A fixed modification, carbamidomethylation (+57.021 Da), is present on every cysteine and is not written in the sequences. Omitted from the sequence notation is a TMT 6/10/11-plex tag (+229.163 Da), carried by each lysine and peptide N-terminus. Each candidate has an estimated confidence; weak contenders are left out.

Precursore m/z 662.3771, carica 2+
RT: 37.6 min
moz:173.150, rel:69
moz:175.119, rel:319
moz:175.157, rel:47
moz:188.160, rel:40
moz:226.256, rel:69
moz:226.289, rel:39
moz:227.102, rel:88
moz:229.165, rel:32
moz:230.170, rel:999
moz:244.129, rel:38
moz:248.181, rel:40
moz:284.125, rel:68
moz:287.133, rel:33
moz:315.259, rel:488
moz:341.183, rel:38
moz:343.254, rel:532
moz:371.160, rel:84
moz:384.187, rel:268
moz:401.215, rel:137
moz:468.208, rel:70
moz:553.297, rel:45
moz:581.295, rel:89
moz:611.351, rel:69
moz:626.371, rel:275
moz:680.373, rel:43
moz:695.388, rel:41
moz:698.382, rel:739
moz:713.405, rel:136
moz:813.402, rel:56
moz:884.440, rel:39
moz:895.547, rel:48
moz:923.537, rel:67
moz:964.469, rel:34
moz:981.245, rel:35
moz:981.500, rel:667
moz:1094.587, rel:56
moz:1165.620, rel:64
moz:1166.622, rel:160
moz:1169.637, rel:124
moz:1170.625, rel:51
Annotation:
230.170,intact tag
698.382,y(6)
981.500,y(9)
343.254,b(1)
315.259,a(1)
175.119,y(1)
626.371,b(4)
384.187,y(3)-NH3
401.215,y(3)
713.405,b(5)
581.295,internal PADSPI
227.102,internal PE
468.208,internal PADSP
611.351,y(5)
284.125,internal PAD
923.537,b(7)
895.547,a(7)
680.373,y(6)-H2O
695.388,b(5)-H2O
884.440,y(8)
341.183,y(6)-NH3++
964.469,y(9)-NH3
287.133,y(2)-NH3
Best match: LPADSPIPER
Est. probability: 99%
Also possible: -
Precursor error: -0.0 ppm
Backbone bonds with an ion: 6 of 9
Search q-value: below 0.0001
From protein: Exostosin-2 (EXT2, Q93063)
Taxon: Homo sapiens
Observed mass: 1322.740 Da
Order taken from the database: A3-D4, P6-I7, P8-E9

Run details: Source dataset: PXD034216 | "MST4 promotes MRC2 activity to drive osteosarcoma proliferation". Origin (species): Homo sapiens. Proteins were digested with trypsin. Acquired on Orbitrap Fusion with HCD.